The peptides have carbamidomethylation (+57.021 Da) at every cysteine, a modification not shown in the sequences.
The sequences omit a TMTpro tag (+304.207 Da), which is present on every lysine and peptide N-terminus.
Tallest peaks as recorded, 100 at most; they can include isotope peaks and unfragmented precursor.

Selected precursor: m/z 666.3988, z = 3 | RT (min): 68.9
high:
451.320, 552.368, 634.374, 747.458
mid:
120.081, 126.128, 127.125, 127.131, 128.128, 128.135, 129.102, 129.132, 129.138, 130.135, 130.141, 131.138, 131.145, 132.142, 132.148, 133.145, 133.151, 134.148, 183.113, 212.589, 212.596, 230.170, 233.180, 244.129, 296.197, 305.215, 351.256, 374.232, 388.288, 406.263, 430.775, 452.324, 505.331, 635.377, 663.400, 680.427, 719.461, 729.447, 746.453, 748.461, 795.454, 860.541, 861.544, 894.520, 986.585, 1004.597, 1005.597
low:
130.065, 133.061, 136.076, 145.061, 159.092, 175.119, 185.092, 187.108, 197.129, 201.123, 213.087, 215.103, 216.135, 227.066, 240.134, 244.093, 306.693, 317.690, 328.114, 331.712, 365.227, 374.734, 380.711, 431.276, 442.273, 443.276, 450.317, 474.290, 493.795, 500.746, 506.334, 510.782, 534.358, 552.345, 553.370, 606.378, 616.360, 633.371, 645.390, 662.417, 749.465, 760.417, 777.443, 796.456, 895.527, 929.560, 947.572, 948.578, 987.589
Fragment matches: 451.320 is y(1) +K | 552.368 is y(2) +T | 680.427 is y(3) +Q | 795.454 is y(4) +D | 894.520 is y(5) +V | 406.263 is b(1) +T | 505.331 is b(2) +V | 634.374 is b(3) +E | 747.458 is b(4) +L | 860.541 is b(5) +L | 947.572 is b(6) +S | 1004.597 is b(7) +G | 534.358 is y(2)-H2O | 662.417 is y(3)-H2O | 663.400 is y(3)-NH3 | 331.712 is y(3)-H2O²⁺ | 777.443 is y(4)-H2O | 616.360 is b(3)-H2O | 729.447 is b(4)-H2O | 929.560 is b(6)-H2O | 986.585 is b(7)-H2O | 606.378 is a(3) | 719.461 is a(4) | 145.061 is int. SG | 183.113 is int. LS-H2O | 187.108 is int. VD-CO | 201.123 is int. LS | 215.103 is int. VD | 244.093 is int. DQ | 244.129 is int. SGV | 305.215 is intact tag | 126.128 is reporter | 127.125 is reporter | 127.131 is reporter | 128.128 is reporter | 128.135 is reporter | 129.132 is reporter | 129.138 is reporter | 130.135 is reporter | 130.141 is reporter | 131.138 is reporter | 131.145 is reporter | 132.142 is reporter | 132.148 is reporter | 133.145 is reporter | 133.151 is reporter | 134.148 is reporter | 452.324 is y(1) 13C | 506.334 is b(2) 13C | 553.370 is y(2) 13C | 635.377 is b(3) 13C | 748.461 is b(4) 13C | 749.465 is b(4) 13C2 | 796.456 is y(4) 13C | 861.544 is b(5) 13C | 895.527 is y(5) 13C | 948.578 is b(6) 13C | 987.589 is b(7)-H2O 13C | 1005.597 is b(7) 13C
Best match: TVELLSGVVDQTK
Match confidence: 99%
Formula: C76[13C]14H155N17[15N]4O28; Theoretical neutral mass: 1996.1702 Da; Share of listed intensity explained: 82%; Backbone bonds with an ion: 12 of 12; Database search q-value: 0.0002; Species: Rattus norvegicus; Order not fixed by the main ion series: none

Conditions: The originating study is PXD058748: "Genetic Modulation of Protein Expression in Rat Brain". The sample was sourced from Rattus norvegicus. Conditions of this sample: material: whole brain. Digest: trypsin. Fragmentation by HCD; spectra measured on Orbitrap Fusion.